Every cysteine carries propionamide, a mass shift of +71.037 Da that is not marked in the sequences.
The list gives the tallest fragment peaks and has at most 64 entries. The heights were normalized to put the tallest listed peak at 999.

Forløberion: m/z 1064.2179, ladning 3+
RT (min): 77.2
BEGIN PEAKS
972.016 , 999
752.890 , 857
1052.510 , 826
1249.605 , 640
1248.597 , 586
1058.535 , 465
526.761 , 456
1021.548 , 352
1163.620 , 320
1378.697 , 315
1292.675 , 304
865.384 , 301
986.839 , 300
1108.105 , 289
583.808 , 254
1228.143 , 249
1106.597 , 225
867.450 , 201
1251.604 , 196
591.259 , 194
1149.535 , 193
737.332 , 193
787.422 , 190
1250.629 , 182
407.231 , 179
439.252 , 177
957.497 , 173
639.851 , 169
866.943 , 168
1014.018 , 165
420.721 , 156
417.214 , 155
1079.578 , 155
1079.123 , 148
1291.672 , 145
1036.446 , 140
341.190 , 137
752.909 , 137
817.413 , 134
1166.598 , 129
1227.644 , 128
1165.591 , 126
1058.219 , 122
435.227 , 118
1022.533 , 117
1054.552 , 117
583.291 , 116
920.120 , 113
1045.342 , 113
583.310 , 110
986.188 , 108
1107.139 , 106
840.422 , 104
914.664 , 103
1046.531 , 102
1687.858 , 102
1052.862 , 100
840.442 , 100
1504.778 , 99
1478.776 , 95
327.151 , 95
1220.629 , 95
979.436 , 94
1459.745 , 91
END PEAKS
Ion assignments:
- y_7, 840.442
- y_7²⁺, 420.721
- y_9, 1052.510
- y_9²⁺, 526.761
- y_10, 1165.591
- y_10²⁺, 583.310
- y_11²⁺, 639.851
- y_13, 1504.778
- y_13²⁺, 752.890
- y_14²⁺, 817.413
- y_15²⁺, 866.943
- y_17²⁺, 972.016
- y_18²⁺, 1021.548
- y_20²⁺, 1106.597
- y_21²⁺, 1163.620
- y_22²⁺, 1227.644
- y_23²⁺, 1291.672
- y_24²⁺, 1378.697
- y_26²⁺, 1478.776
- b_4, 435.227
- b_6, 737.332
- b_7, 865.384
- b_8, 979.436
- b_9, 1036.446
- b_10, 1149.535
- b_11, 1248.597
- b_4-H2O, 417.214
- b_5-H2O, 591.259
- a_4, 407.231
- precursor-H2O³⁺, 1058.219
- precursor-NH3³⁺, 1058.535
- int PIVE, 439.252
- y_15²⁺ 13C, 867.450
- y_10 13C, 1166.598
- y_22²⁺ 13C, 1228.143
- b_11 13C, 1249.605
Peptide: YASICQQNGIVPIVEPEILPDGDHDLKR, 99%
Mods: only the fixed ones | Molecular formula: C140H224N38O45S | Mass error: +6.0 ppm | Matched intensity: 70% | Observed mass: 3189.632 Da

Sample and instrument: Biological source: Homo sapiens. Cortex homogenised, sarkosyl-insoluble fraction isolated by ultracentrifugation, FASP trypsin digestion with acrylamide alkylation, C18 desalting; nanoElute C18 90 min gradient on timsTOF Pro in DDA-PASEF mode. Sample conditions: material: cerebral cortex; clinical group: chronic traumatic encephalopathy; extract: sarkosyl-insoluble fraction. Protease for the digest: trypsin. The instrument was timsTOF Pro.